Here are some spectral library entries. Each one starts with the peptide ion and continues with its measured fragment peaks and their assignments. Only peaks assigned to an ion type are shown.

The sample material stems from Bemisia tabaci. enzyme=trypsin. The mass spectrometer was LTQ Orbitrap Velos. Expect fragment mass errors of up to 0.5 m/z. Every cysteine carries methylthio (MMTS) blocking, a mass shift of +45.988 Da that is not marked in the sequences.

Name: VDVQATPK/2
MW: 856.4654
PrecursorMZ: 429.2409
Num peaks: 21
187.1 9 a2+
215.1 33 b2+
226.2 2 y2-H2O+
244.2 22 y2+
322.5 20 y6++
420.3 81 prec-H2O++
442.4 6 b4+
485.3 5 a5+
513.3 16 b5+
514.3 2 b5+ isotope
527.3 2 y5-NH3+
544.3 49 y5+
545.2 10 y5+ isotope
596.3 13 b6-H2O+
614.3 25 b6+
615.3 5 b6+ isotope
643.4 100 y6+
644.4 24 y6+ isotope
711.4 3 b7+
758.4 23 y7+
759.3 5 y7+ isotope
Estimated confidence: 0.99